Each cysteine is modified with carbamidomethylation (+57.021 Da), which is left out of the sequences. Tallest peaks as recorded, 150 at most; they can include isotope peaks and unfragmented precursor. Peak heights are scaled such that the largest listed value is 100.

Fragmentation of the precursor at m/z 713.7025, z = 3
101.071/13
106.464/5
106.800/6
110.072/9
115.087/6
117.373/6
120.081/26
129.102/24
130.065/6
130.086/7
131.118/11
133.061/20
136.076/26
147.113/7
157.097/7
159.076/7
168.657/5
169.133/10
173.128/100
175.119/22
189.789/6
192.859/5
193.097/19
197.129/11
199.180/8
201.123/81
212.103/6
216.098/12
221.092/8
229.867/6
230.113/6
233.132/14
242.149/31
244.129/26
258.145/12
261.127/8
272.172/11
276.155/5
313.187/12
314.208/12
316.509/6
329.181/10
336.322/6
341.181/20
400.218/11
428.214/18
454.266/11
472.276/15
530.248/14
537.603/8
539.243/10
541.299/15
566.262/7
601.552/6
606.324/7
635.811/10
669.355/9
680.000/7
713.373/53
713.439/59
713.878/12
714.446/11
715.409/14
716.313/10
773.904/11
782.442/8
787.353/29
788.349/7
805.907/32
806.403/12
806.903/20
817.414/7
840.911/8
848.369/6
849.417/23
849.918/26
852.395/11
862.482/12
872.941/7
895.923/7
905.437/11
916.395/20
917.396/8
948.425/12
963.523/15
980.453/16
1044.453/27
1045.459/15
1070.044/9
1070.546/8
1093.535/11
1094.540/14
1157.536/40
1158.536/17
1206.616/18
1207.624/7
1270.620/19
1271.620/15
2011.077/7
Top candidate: TVIQSPSGVILQEAADM[Oxidation]HAR
Conf.: 0.99
Modifications: oxidation on M17; Chemical formula: C90H151N27O31S; Monoisotopic mass: 2138.0790 Da; Mass error: +3.1 ppm; Intensity explained: 50%; Cleavages seen: 12 of 19; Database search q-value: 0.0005; Precursor neutral mass: 2138.086 Da
Ions assigned: {"173.128": "a2", "201.123": "b2", "1157.536": "y10", "805.907": "y15++", "787.353": "y7", "1044.453": "y9", "244.129": "internal SGV", "849.918": "y16++ M+1", "849.417": "y16++", "175.119": "y1", "916.395": "y8", "806.903": "y15++ M+2", "341.181": "internal PSGV", "1270.620": "y11", "1158.536": "y10 M+1", "980.453": "y9-CH4SO", "1271.620": "y11 M+1", "1045.459": "y9 M+1", "530.248": "y4", "1094.540": "y10-CH4SO M+1", "101.071": "imm Q", "314.208": "b3", "806.403": "y15++ M+1", "852.395": "y8-CH4SO", "1093.535": "y10-CH4SO", "773.904": "y15-CH4SO++", "454.266": "internal PSGVI", "716.313": "y6", "329.181": "internal IQS", "635.811": "y11++", "110.072": "imm H", "1070.044": "prec++", "840.911": "y16-NH3++", "1070.546": "prec++ M+1", "917.396": "y8 M+1", "817.414": "y16-CH4SO++"}
Likely also present: GYDGATFQEIAVR (2+), giving b2 221.092, y6 715.409, y7 862.482, y8 963.523, y11 1206.616

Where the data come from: Cleaved with trypsin. Instrument: Q Exactive HF-X.